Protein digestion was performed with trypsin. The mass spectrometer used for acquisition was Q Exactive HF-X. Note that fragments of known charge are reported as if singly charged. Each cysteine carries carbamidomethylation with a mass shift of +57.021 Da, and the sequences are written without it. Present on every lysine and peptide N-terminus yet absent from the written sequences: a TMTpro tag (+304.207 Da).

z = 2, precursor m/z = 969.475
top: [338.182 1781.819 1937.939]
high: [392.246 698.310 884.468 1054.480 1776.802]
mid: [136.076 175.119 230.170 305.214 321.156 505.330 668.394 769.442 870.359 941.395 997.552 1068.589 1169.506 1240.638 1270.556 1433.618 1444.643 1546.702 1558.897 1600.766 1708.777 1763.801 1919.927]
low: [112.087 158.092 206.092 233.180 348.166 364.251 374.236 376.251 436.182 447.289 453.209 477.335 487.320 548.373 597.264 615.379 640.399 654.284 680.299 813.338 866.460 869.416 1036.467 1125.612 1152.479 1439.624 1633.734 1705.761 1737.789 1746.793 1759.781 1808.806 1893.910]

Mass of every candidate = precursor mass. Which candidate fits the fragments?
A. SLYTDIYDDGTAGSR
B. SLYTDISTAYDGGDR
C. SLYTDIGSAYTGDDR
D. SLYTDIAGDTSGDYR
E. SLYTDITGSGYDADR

Answer: D

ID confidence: 99%
Identified fragments: y2+ = 338.182, precursor+ = 1937.939, y6+ = 698.310, y10+ = 1054.480, b5+ = 884.468, b1+ = 392.246, y1+ = 175.119, b3+ = 668.394, b2+ = 505.330, b9+ = 1240.638, b13+ = 1600.766, b6+ = 997.552, y13+ = 1433.618, y12+ = 1270.556, b7+ = 1068.589, y9+ = 941.395, y14+ = 1546.702, y2-NH3+ = 321.156, whole tag = 305.214, y8+ = 870.359, y11+ = 1169.506, b4+ = 769.442, Imm-Y = 136.076, a3+ = 640.399, a2+ = 477.335, y1-NH3+ = 158.092, y5+ = 597.264, a1+ = 364.251, b2-H2O+ = 487.320, y7+ = 813.338, b5-H2O+ = 866.460, b8+ = 1125.612, y10-H2O+ = 1036.467, y6-H2O+ = 680.299, Imm-R-NH3 = 112.087, y3-NH3+ = 436.182, y11-NH3+ = 1152.479, y3+ = 453.209